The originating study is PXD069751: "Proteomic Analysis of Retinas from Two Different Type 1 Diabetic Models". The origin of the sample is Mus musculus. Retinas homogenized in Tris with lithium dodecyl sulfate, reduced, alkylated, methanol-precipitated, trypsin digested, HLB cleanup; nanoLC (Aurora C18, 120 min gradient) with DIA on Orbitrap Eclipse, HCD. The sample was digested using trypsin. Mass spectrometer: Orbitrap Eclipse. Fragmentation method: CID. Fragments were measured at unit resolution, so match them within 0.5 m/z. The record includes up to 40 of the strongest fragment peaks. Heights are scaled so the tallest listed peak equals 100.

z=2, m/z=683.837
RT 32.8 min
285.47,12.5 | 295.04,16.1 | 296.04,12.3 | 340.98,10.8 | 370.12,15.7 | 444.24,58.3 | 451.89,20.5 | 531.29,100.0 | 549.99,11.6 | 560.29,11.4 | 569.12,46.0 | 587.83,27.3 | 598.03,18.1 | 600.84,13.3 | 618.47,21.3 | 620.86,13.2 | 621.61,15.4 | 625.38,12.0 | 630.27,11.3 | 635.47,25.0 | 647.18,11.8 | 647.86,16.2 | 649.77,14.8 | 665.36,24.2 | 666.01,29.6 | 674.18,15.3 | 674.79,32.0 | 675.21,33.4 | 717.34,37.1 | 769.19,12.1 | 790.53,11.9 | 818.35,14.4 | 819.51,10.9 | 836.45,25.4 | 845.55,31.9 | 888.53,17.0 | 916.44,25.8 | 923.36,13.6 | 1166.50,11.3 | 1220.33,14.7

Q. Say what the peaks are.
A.
444.24 → y4
531.29 → y5
630.27 → y6
717.34 → y7
845.55 → y8
916.44 → y9
1166.50 → y11
836.45 → b8
923.36 → b9
618.47 → y12-H2O^2
818.35 → b8-H2O
675.21 → prec-H2O^2

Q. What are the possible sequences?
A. LSCFAQSVSPAEK, 99%

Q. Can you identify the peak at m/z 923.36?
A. It is b9 at m/z 923.36: the first 9 residues (LSCFAQSVS), charge 1+.

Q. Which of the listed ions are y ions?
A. y4, y5, y6, y7, y8, y9 and y11.

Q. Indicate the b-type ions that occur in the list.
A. b8 and b9.